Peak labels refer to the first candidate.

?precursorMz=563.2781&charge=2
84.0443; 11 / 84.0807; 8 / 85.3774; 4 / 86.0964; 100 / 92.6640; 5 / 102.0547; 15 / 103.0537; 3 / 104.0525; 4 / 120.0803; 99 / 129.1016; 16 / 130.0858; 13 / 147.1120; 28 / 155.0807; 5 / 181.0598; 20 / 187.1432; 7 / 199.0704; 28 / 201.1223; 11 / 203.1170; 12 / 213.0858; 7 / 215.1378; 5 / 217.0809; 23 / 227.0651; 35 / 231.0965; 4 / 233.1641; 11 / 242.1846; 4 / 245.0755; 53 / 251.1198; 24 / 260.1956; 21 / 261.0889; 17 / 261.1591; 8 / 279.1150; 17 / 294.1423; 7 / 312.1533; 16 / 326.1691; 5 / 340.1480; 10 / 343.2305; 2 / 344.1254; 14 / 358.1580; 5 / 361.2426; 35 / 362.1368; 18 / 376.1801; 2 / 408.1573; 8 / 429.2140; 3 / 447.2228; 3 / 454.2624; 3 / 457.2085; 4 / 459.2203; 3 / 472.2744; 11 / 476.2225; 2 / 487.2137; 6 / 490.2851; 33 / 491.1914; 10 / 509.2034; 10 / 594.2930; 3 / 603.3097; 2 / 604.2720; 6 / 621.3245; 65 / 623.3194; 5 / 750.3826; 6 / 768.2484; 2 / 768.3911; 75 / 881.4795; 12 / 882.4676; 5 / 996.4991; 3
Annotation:
- 147.1120: y1
- 260.1956: y2
- 361.2426: y3
- 490.2851: y4
- 621.3245: y5
- 768.3911: y6
- 881.4795: y7
- 996.4991: y8
- 245.0755: b2
- 358.1580: b3
- 129.1016: y1-H2O
- 130.0858: y1-NH3
- 242.1846: y2-H2O
- 343.2305: y3-H2O
- 472.2744: y4-H2O
- 603.3097: y5-H2O
- 750.3826: y6-H2O
- 227.0651: b2-H2O
- 340.1480: b3-H2O
- 487.2137: b4-H2O
- 102.0547: a1
- 217.0809: a2
- 187.1432: int TL-CO
- 213.0858: int ET-H2O
- 215.1378: int TL
- 231.0965: int ET
- 233.1641: int IF-CO
- 251.1198: int FM-CO
- 261.0889: int ME
- 261.1591: int IF
- 279.1150: int FM
- 344.1254: int MET-H2O
- 362.1368: int MET
- 408.1573: int FME
- 509.2034: int FMET
- 84.0443: imm. E-H2O
- 84.0807: imm. K-NH3
- 86.0964: imm. L/I
- 104.0525: imm. M
- 120.0803: imm. F
Sequence: EDIFMETLK [0.99]
Modified residues: none
Theoretical neutral mass: 1124.5424 Da
Intensity explained: 84%
Bonds covered: 8 of 8
Protein match: Zinc-alpha-2-glycoprotein (AZGP1, P25311)
Residues: 94-102
Neutral mass: 1124.542 Da
Residues whose order the peaks leave open: none

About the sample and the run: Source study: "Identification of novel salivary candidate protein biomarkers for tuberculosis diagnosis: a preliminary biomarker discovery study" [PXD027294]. The analysed material came from Homo sapiens. Recorded for this sample: material: saliva. Protease for the digest: trypsin. Mass spectrometer Q Exactive, fragmentation HCD.